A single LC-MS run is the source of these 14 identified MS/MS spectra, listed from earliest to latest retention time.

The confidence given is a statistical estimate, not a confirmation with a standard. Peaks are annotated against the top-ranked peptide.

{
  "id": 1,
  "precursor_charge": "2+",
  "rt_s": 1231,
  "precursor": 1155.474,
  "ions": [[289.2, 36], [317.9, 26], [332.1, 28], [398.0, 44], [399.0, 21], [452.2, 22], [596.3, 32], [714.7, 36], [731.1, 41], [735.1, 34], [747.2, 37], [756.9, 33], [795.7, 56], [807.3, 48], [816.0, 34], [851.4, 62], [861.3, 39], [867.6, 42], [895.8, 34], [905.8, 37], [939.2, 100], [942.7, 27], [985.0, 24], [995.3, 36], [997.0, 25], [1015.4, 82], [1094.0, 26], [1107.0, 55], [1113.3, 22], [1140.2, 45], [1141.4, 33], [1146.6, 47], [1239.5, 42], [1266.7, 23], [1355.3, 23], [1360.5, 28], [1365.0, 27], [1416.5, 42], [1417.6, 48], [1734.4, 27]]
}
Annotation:
- y3 or b4, 289.2
- y4, 452.2
- y6, 596.3
- y21^2, 867.6
- y22^2, 895.8
- y23^2, 939.2
- y13, 995.3
- precursor-H2O^2, 1146.6
- y18, 1416.5
Hits:
* SSGGSGSGPYGGGYGSGGGGGGGGSYGGR | good, 90%
Backbone bonds with an ion: 7 of 28

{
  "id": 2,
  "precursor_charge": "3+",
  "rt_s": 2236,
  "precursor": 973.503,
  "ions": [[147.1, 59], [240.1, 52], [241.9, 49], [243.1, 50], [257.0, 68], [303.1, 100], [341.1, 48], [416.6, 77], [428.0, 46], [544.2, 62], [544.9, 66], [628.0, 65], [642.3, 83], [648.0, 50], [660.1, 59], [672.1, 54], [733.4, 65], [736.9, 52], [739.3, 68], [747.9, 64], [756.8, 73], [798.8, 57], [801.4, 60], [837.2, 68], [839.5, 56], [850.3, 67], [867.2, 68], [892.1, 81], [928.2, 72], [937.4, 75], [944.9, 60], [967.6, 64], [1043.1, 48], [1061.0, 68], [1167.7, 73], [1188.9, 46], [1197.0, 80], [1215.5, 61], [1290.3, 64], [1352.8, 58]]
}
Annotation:
- b2, 241.9
- y2, 303.1
- y4, 544.2
- y5, 672.1
- b6, 739.3
- y7, 928.2
- precursor-H2O^3, 967.6
Hits:
* LQLQQQQNQQQQLQQQQQQQLQR | good, 90%
Backbone bonds with an ion: 6 of 22

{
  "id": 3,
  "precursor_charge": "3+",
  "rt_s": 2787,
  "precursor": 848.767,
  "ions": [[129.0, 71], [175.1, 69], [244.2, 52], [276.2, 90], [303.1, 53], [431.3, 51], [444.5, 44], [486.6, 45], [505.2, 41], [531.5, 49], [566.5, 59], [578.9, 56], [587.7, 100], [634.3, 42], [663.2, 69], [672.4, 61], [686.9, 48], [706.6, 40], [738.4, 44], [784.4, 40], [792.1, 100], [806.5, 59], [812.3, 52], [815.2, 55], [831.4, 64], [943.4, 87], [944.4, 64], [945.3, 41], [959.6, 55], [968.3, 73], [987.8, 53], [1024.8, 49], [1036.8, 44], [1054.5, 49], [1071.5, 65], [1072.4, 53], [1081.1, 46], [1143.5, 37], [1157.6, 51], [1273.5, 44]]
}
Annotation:
- y1, 175.1
- y2, 303.1
- y3, 431.3
- b8^2, 531.5
- b9^2, 587.7
- y7, 943.4
- y7 M+1, 944.4
- y15^2, 959.6
- y8, 1071.5
- y8 M+1, 1072.4
Hits:
* QLQQERDYLVSLQQQQQQQR | firm, 99%
Backbone bonds with an ion: 8 of 19

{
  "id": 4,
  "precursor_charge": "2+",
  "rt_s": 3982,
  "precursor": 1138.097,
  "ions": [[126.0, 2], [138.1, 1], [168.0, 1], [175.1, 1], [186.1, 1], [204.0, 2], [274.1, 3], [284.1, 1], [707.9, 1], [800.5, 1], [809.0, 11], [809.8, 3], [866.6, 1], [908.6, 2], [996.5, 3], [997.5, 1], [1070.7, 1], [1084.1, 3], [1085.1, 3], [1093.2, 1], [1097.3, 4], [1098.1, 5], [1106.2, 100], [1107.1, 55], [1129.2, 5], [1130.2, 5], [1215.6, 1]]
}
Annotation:
- y1, 175.1
- y14^2, 809.0
- y9, 996.5
- y9 M+1, 997.5
- precursor-H2O^2, 1129.2
Hits:
* GLLLM[Oxidation]DTTFRDAHQSLLATR | good, 90%
Backbone bonds with an ion: 3 of 19

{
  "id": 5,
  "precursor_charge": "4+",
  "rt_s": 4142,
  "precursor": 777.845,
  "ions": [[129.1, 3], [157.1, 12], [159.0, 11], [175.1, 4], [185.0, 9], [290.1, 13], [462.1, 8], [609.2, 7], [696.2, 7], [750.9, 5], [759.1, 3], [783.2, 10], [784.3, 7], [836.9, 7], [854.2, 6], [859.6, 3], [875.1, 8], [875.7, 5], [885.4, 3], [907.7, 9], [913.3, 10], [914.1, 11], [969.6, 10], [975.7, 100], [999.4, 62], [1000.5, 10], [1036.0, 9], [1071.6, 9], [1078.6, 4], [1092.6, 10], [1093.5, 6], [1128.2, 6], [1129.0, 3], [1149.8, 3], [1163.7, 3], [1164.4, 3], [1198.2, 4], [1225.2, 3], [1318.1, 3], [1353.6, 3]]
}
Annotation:
- a2 or y1-H2O, 157.1
- Imm-W, 159.0
- y1, 175.1
- b2, 185.0
- y2, 290.1
- y4, 462.1
- y5, 609.2
- y6, 696.2
- y20^3, 750.9
- y7, 783.2
- y7 M+1, 784.3
- y22^3, 836.9
- y8, 854.2
- y23^3, 875.1
- y24-H2O^3 or y24-NH3^3, 907.7
- y24^3, 913.3
- y25^3, 975.7
- y26^3, 999.4
- b18^2, 1092.6
- b19^2, 1128.2
- b20^2, 1163.7
- y11-H2O, 1164.4
Hits:
* IAWDDEETREGFRFSSQEAASSFGDDR | firm, 99%
Backbone bonds with an ion: 14 of 26

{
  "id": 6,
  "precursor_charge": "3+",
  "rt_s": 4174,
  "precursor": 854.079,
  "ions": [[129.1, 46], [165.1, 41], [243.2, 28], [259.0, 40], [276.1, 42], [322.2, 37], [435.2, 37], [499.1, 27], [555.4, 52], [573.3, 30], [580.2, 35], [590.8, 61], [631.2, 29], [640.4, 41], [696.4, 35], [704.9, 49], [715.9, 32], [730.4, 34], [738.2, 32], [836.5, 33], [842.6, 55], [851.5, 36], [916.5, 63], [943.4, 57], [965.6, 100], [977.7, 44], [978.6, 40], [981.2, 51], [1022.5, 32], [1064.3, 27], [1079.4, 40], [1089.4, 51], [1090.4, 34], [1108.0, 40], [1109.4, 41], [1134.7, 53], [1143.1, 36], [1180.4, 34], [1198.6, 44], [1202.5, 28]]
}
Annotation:
- y1-H2O, 129.1
- b2, 276.1
- y5-H2O, 555.4
- y5, 573.3
- b5, 631.2
- b6 or y12^2, 730.4
- y14^2, 851.5
- y16^2, 965.6
- y17^2, 1022.5
- y18^2, 1079.4
- y9, 1089.4
- y9 M+1, 1090.4
- y19^2, 1143.1
- y10, 1202.5
Hits:
* M[Oxidation]QQNIVELEEQLEEEEAARQK | firm, 99%
Backbone bonds with an ion: 8 of 20

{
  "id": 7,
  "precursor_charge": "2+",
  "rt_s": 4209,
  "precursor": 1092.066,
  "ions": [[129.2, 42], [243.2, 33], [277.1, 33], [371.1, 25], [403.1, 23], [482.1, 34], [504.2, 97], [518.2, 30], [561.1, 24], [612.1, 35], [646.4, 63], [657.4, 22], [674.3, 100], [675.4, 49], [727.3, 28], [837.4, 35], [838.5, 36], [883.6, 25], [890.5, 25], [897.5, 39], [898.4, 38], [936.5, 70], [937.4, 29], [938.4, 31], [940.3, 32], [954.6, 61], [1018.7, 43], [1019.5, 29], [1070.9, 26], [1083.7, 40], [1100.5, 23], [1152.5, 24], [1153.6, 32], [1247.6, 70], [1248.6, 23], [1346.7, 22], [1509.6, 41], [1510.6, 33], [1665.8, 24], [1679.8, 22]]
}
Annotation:
- y2, 277.1
- b3-H2O, 371.1
- b4, 504.2
- y4, 518.2
- b5, 561.1
- y5 or a6, 646.4
- b6-NH3, 657.4
- b6, 674.3
- b6 M+1, 675.4
- y6-H2O, 727.3
- b7, 837.4
- b16^2, 897.5
- b8, 936.5
- b8 M+1, 937.4
- y17^2, 954.6
- b18^2, 1018.7
- b10, 1152.5
- y11, 1247.6
- y11 M+1, 1248.6
- y12, 1346.7
- y13, 1509.6
- y13 M+1, 1510.6
- b15, 1665.8
- y15, 1679.8
Hits:
* KFLDGIYVSEKGTVQQLEE | firm, 99%
Backbone bonds with an ion: 11 of 18

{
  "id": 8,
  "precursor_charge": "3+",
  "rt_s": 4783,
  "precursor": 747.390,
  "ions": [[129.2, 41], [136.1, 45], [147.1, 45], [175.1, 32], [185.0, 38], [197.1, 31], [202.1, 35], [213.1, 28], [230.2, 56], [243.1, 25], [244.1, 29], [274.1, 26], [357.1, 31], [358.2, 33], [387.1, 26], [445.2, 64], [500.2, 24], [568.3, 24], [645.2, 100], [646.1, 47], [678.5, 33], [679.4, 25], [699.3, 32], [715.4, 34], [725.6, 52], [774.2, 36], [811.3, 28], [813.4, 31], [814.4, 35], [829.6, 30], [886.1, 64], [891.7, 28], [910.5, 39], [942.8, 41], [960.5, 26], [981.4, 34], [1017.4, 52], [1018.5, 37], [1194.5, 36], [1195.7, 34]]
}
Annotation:
- y1-H2O, 129.2
- y1, 147.1
- a2, 202.1
- b2-NH3, 213.1
- b2, 230.2
- y2-NH3, 243.1
- y3, 357.1
- b6, 774.2
- b16^2, 886.1
- b17^2, 942.8
Hits:
* NDFRLQPSSSPDTLDPLPIK | good, 90%
Backbone bonds with an ion: 5 of 19

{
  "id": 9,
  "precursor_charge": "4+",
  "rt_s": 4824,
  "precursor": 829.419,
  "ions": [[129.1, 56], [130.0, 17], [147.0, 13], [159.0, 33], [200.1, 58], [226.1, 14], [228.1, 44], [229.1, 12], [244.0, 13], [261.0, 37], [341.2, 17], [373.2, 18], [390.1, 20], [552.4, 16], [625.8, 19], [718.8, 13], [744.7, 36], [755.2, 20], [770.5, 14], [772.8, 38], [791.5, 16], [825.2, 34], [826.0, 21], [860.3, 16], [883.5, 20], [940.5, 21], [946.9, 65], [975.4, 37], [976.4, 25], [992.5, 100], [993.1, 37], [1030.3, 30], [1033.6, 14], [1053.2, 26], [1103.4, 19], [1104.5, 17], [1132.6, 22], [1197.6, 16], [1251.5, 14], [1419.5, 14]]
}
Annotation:
- y1-H2O, 129.1
- y1, 147.0
- Imm-W, 159.0
- a2, 200.1
- b2, 228.1
- y2-NH3, 244.0
- y2, 261.0
- b3, 341.2
- y3, 390.1
- y9^2, 552.4
- y10^2, 625.8
- y11^2, 718.8
- y19^3, 755.2
- b15^2, 791.5
- precursor-H2O^4, 825.2
- y7, 860.3
- b17^2, 883.5
- b18^2 or y25-H2O^3, 940.5
- y8, 975.4
- y8 M+1, 976.4
- y26^3, 992.5
- y17^2, 1053.2
- y9, 1103.4
- y25^2 or y11-NH3, 1419.5
Hits:
* NIIHGSDSVESANKEIALWFKDEELVENK | firm, 99%
Backbone bonds with an ion: 14 of 28

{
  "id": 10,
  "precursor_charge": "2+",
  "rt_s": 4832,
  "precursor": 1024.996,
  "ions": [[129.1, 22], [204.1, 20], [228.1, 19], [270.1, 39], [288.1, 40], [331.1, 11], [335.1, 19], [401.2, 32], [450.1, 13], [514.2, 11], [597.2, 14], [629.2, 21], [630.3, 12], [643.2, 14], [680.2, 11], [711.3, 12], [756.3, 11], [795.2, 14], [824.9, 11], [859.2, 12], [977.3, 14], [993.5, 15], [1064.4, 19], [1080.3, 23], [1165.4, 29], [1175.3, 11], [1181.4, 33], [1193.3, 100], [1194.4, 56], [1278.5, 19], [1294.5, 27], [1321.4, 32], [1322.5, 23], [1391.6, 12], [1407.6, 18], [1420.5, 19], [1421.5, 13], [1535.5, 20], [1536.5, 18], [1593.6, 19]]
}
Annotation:
- y2, 204.1
- b3-H2O, 270.1
- b3, 288.1
- y3, 335.1
- b4, 401.2
- y4, 450.1
- b5, 514.2
- y10^2, 597.2
- b6, 629.2
- y6, 680.2
- b7-NH3 or y12^2, 711.3
- y7, 795.2
- y14^2, 824.9
- y10-H2O, 1175.3
- y10, 1193.3
- y10 M+1, 1194.4
- y11, 1321.4
- y11 M+1, 1322.5
- y12, 1420.5
- y12 M+1, 1421.5
- y13, 1535.5
- y13 M+1, 1536.5
Hits:
* SSILLDVKPWDDETDMGK | firm, 99%
Backbone bonds with an ion: 11 of 17

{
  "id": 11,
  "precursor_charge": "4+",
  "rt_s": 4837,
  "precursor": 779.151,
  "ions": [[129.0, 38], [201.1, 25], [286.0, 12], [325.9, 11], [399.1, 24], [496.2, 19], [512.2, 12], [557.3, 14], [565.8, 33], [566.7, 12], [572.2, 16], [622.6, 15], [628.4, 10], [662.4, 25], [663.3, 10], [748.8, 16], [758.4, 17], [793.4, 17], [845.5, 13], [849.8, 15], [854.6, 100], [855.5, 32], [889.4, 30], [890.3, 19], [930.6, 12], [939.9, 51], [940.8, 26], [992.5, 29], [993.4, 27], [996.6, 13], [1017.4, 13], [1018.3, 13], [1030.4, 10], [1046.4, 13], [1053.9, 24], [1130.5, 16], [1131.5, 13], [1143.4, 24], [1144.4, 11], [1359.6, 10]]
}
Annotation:
- b9^2, 565.8
- y10^2, 572.2
- y11^2, 622.6
- b5, 662.4
- b5 M+1, 663.3
- b6-H2O, 758.4
- y14^2, 793.4
- y15^2, 849.8
- b7, 889.4
- b7 M+1, 890.3
- y18^2, 992.5
- b8, 1017.4
- y9, 1046.4
- b9, 1130.5
- y10, 1143.4
- y10 M+1, 1144.4
- y12, 1359.6
Hits:
* NFDRENIKIPGMLIIDTPGHESFSNLR | good, 90%
Backbone bonds with an ion: 10 of 26

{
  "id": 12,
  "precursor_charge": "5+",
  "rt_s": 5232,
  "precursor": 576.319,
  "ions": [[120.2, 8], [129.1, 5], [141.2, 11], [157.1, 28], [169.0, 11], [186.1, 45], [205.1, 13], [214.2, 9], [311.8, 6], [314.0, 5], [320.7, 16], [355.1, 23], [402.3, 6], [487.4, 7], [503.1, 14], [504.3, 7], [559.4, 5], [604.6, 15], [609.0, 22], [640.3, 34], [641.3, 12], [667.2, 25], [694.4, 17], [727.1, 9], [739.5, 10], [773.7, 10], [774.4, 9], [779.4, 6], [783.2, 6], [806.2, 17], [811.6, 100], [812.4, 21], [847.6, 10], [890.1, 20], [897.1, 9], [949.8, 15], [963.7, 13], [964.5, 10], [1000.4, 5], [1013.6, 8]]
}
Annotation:
- Imm-F, 120.2
- y1-H2O, 157.1
- a2, 186.1
- b2, 214.2
- y5^2, 320.7
- y3, 402.3
- y4, 503.1
- y5, 640.3
- y5 M+1, 641.3
- y6, 739.5
- y20^3, 779.4
- y21^3, 811.6
- y14^2, 847.6
- b16^2, 890.1
- y8, 1000.4
Hits:
* NVTMPAVFRAPIRPDIVNFVHTNLR | good, 90%
Backbone bonds with an ion: 10 of 24

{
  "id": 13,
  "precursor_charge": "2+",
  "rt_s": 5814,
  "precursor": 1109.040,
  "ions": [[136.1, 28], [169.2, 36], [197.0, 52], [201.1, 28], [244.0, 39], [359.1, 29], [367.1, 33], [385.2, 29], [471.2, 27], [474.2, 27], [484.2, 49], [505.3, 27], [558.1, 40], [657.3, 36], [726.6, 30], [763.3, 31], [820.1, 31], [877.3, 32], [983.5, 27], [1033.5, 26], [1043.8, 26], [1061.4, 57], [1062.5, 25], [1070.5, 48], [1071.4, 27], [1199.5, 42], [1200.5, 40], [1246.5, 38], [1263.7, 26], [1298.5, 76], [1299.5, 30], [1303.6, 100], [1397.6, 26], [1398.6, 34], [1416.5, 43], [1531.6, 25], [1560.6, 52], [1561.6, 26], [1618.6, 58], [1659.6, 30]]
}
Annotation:
- Imm-Y, 136.1
- b2, 244.0
- b3, 359.1
- b6, 558.1
- b7, 657.3
- y6, 726.6
- b8, 820.1
- y9, 983.5
- y10, 1070.5
- y10 M+1, 1071.4
- y11, 1199.5
- y11 M+1, 1200.5
- y12, 1298.5
- y12 M+1, 1299.5
- y13, 1397.6
- y14, 1560.6
- y14 M+1, 1561.6
- y15, 1659.6
Hits:
* WGDAGAVYVVESTGVFTTTEK | firm, 99%
Backbone bonds with an ion: 10 of 20

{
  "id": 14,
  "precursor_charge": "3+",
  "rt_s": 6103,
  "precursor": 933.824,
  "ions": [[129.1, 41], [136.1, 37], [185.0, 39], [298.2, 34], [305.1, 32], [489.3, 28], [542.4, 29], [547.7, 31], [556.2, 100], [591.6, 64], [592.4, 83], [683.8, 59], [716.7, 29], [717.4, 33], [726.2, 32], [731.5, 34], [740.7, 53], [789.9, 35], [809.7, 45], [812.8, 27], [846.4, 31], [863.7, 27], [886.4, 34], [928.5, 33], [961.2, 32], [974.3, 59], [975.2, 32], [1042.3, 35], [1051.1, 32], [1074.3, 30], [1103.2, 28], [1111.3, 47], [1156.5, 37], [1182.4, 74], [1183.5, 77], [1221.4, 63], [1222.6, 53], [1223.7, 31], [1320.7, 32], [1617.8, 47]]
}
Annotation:
- y1-H2O, 129.1
- y3, 305.1
- y5, 489.3
- b9^2, 556.2
- b10^2, 591.6
- b12^2, 683.8
- y7 or y13^2, 717.4
- b13^2, 740.7
- b14^2, 789.9
- y15^2, 809.7
- y8, 846.4
- b15^2, 863.7
- y9, 961.2
- b8, 974.3
- b8 M+1, 975.2
- y19^2 or b18^2, 1042.3
- y10, 1074.3
- b9, 1111.3
- b20^2, 1156.5
- b10, 1182.4
- y11, 1221.4
- y12, 1320.7
- y15, 1617.8
Hits:
* ELFRVAEEHAPSIVFIDEIDAIGTK | firm, 99%
Backbone bonds with an ion: 11 of 24

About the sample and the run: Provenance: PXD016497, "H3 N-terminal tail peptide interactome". The sample was obtained from Xenopus laevis. Experimental condition: material: egg extract; extract: biotinylated H3.3 N-terminal tail peptide pull-down, streptavidin beads. Enzyme used for proteolysis: trypsin. Data were collected with HCD fragmentation on Orbitrap Fusion. Fragments were measured at unit resolution, so match them within 0.5 m/z.